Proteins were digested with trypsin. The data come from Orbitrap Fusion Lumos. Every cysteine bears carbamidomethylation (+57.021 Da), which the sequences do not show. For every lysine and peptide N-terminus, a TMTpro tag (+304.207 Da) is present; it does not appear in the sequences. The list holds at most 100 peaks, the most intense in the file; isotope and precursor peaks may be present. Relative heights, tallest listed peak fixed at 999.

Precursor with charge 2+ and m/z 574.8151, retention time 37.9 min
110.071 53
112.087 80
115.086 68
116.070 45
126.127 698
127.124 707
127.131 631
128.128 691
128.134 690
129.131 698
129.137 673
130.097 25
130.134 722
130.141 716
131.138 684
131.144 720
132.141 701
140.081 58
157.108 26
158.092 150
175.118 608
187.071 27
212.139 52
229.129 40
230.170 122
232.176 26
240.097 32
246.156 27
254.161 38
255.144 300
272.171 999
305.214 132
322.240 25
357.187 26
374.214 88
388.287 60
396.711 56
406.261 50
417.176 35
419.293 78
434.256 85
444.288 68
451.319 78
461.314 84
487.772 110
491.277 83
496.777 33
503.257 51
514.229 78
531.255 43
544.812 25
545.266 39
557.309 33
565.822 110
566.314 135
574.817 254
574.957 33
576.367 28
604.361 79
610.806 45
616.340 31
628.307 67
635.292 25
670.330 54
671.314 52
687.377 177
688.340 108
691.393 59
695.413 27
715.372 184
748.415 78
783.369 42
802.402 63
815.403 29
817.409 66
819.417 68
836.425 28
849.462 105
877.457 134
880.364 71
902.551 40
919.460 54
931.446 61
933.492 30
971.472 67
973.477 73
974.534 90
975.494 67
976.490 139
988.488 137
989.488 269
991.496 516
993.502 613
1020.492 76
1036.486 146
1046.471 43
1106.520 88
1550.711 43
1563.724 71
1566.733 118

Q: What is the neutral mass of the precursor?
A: 1147.616 Da [(m/z − 1.00728) × 2].

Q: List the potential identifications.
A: EGLSGEPR (confident)

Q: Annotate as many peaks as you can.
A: y2 (272.171); reporter (130.134); reporter (131.144); reporter (130.141); reporter (127.124); reporter (132.141); reporter (129.131); reporter (126.127); reporter (128.128); reporter (128.134); reporter (131.138); reporter (129.137); reporter (127.131); y1 (175.118); y2-NH3 (255.144); precursor 2+ (574.817); y7 (715.372); y1-NH3 (158.092); b6 (877.457); whole tag (305.214); a6 (849.462); b1 (434.256); b2 (491.277); imm(R-NH3) (112.087); b3 (604.361); b5 (748.415); b4 (691.393); a1 (406.261); y5 (545.266); y2-H2O (254.161); y1-H2O (157.108)

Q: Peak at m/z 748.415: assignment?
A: m/z 748.415 is due to b5, that is, the first 5 residues (EGLSG), charge 1+.

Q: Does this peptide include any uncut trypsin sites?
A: The peptide contains none.